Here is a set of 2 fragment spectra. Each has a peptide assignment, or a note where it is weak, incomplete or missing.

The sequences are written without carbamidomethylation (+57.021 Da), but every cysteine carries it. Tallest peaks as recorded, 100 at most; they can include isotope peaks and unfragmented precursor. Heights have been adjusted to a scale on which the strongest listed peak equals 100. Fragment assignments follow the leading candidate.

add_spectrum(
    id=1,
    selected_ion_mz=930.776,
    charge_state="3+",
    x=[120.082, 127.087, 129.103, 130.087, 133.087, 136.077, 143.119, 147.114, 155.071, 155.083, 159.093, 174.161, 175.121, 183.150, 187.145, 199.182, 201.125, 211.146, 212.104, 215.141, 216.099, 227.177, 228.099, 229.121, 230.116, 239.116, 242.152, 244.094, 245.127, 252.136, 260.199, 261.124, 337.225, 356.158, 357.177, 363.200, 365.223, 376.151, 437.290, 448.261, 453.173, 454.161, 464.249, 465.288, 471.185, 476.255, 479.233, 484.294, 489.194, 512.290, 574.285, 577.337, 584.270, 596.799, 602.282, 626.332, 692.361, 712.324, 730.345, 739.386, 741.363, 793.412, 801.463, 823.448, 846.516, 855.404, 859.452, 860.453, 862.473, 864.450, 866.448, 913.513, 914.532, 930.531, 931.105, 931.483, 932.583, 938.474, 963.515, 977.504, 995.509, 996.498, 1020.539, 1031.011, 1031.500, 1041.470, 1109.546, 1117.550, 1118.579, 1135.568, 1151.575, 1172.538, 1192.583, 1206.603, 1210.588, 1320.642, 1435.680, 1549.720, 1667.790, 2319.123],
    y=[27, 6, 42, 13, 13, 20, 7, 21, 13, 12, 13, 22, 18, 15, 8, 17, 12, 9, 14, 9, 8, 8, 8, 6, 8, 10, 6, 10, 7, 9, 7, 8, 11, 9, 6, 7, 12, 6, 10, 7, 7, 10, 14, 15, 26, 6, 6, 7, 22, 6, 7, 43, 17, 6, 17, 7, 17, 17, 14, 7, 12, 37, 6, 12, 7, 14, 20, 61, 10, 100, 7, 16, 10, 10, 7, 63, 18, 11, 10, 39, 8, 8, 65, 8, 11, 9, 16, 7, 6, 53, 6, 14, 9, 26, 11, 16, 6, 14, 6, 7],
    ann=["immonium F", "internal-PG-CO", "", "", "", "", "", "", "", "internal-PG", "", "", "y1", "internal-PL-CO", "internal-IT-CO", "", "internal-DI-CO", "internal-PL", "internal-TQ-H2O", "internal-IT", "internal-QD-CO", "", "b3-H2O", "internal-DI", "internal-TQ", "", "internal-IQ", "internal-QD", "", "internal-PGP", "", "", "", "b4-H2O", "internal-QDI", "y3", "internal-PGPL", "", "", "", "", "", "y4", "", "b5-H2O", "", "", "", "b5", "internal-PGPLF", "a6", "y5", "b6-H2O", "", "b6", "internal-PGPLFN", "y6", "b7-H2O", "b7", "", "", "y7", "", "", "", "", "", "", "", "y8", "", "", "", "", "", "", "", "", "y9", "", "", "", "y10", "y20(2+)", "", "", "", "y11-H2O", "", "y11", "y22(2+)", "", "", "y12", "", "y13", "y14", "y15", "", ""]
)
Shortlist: {"SGTQDIQPGPLFNN(+0.98)NADGVATDITSTR": "probable, 85%", "SGTQDIQPGPLFN(+0.98)NNADGVATDITSTR": "unlikely, 10%", "SGTQDIQPGPLFNNN(+0.98)ADGVATDITSTR": "unlikely, 5%"}
Matched intensity: 51% | Bonds covered: 17 of 26 | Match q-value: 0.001 | Protein's organism: Homo sapiens

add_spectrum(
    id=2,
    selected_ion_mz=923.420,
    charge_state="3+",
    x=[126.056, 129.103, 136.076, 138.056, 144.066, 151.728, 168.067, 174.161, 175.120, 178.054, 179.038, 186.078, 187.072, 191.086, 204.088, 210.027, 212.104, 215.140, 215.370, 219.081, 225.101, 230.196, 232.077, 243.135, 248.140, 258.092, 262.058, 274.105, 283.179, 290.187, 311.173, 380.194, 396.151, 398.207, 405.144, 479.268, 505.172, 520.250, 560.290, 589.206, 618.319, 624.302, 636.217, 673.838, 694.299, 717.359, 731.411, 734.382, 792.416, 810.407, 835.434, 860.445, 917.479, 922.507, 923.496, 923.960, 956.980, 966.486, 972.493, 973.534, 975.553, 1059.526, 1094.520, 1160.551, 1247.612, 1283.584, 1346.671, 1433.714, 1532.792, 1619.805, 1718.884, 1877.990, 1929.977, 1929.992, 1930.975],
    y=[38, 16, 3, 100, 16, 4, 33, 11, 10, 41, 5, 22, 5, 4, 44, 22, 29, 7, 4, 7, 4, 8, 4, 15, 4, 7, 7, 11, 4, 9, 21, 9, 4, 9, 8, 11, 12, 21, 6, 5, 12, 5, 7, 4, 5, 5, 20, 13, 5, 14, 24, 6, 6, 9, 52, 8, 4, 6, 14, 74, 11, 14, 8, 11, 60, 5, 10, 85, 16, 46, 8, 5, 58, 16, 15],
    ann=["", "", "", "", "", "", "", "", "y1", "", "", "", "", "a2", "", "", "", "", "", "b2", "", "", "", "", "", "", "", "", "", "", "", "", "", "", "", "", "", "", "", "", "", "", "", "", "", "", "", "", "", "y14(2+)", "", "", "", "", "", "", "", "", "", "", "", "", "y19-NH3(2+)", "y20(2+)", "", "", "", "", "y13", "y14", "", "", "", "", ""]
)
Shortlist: {"MSDNDDIEVESDADKRAHHNALER picked at isotope +1": "possible, 60%"}

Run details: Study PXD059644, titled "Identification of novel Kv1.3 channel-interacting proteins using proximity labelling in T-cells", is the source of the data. Derived from Homo sapiens. Enzymatic digestion was performed using trypsin. Instrument: Q Exactive. The peak lists were processed by MaxQuant, which moves fragments of known charge to their 1+ m/z.